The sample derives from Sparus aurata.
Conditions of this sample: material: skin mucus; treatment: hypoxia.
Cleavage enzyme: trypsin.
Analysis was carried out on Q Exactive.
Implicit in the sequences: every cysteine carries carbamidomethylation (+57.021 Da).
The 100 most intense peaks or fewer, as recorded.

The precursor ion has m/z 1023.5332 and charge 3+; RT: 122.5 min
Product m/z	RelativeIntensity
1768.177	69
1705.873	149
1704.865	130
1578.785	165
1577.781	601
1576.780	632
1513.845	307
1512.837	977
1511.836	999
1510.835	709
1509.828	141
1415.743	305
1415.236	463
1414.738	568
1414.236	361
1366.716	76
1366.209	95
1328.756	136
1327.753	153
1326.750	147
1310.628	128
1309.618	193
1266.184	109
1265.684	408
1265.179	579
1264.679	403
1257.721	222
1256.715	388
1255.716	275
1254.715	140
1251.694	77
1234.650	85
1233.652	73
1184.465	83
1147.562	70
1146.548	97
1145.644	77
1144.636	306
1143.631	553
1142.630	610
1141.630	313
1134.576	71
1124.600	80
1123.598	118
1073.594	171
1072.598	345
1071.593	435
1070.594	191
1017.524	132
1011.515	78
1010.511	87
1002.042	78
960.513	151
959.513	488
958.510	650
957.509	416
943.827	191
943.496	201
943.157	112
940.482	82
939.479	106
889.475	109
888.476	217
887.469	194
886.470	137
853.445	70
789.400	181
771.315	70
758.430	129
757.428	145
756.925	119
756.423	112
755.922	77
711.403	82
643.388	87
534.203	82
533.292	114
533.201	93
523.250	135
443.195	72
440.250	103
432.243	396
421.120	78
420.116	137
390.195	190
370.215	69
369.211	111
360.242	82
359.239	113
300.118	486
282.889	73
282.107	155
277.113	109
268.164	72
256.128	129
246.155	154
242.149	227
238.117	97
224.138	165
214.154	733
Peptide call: QLPSDPSATGILALKPAVYEEVQQTPSTK
ID confidence: fairly high, 90%
Mods: none
Calculated mass: 3067.6077 Da
Mass error: -9.8 ppm
Protein match: Inter-alpha-trypsin inhibitor heavy chain 3b, tandem duplicate 2 (itih3b.2, A0A671YDN4)
Order taken from the database: Q1-L2, P3-D5, P6-L14, P16-V18, P26-K29
Annotated peaks: {"432.243": "y4", "533.292": "y5 +T", "789.400": "y7 +QQ", "888.476": "y8 +V", "1017.524": "y9 +E", "1146.548": "y10 +E", "1309.618": "y11 +Y", "1576.780": "y14 +PAV", "1704.865": "y15 +K", "1264.679": "y24²⁺", "1414.236": "y27²⁺ +PSD", "943.157": "y27³⁺", "242.149": "b2 +QL", "224.138": "b2-H2O", "523.250": "b5-H2O", "1233.652": "b13-H2O", "214.154": "a2", "238.117": "internal PSA-H2O", "256.128": "internal PSA", "268.164": "internal PAV", "282.107": "internal PSD-H2O", "300.118": "internal PSD", "889.475": "y8 13C", "943.496": "y27³⁺ 13C", "943.827": "y27³⁺ 13C2", "1234.650": "b13-H2O 13C", "1265.179": "y24²⁺ 13C", "1265.684": "y24²⁺ 13C2", "1266.184": "y24²⁺ 13C3", "1310.628": "y11 13C", "1414.738": "y27²⁺ 13C", "1415.236": "y27²⁺ 13C2", "1415.743": "y27²⁺ 13C3", "1577.781": "y14 13C", "1578.785": "y14 13C2", "1705.873": "y15 13C"}